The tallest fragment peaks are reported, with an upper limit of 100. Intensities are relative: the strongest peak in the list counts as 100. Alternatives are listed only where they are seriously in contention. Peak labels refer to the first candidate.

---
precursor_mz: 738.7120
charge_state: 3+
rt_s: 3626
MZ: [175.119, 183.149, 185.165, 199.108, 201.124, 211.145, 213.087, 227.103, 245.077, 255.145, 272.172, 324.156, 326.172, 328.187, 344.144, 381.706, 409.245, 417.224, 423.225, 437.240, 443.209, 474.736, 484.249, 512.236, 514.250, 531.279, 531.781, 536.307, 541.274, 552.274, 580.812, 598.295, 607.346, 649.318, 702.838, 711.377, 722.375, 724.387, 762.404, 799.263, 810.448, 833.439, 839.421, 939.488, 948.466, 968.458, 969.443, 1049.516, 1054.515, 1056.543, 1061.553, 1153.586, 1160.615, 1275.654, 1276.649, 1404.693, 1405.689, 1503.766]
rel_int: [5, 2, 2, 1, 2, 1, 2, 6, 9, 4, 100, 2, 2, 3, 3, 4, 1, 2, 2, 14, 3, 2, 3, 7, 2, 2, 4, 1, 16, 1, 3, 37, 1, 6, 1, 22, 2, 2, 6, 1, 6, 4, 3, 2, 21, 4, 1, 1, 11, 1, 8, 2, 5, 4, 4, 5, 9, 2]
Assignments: 175.12 = y1 +R, 272.17 = y2 +P, 484.25 = y4 +PD, 541.27 = y5 +G, 598.30 = y6 +G, 711.38 = y7 +I, 810.45 = y8 +V, 939.49 = y9 +E, 1054.52 = y10 +D, 1153.59 = y11 +V, 227.10 = b2 +PE, 324.16 = b3 +P, 437.24 = b4 +L, 649.32 = b6 +PD, 762.40 = b7 +L, 833.44 = b8 +A, 948.47 = b9 +D, 1061.55 = b10 +L, 1160.62 = b11 +V, 1275.65 = b12 +D, 1404.69 = b13 +E, 1503.77 = b14 +V, 255.15 = y2-NH3, 199.11 = a2, 409.25 = a4, 183.15 = internal PL-CO, 211.15 = internal PL, 213.09 = internal PD, 245.08 = internal DE, 326.17 = internal LPD, 328.19 = internal DLV, 344.14 = internal VDE, 423.23 = internal PLPD, 512.24 = internal PDLAD, 536.31 = internal PLPDL, 607.35 = internal PLPDLA, 1276.65 = b12 13C
Top candidate: PEPLPDLADLVDEVIGGPDPR (prob. 99%)
Mods: none | Elemental formula: C98H156N24O34 | Calculated mass: 2213.1216 Da | Bonds covered: 17 of 20 | Protein match: Perilipin-5 (PLIN5, Q00G26) | Species: Homo sapiens | Observed mass: 2213.114 Da | Stretches of unproven order: P1-E2, P5-D6, P18-D19

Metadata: Species: Homo sapiens. The protein sample was treated with trypsin for digestion. Acquired with HCD fragmentation.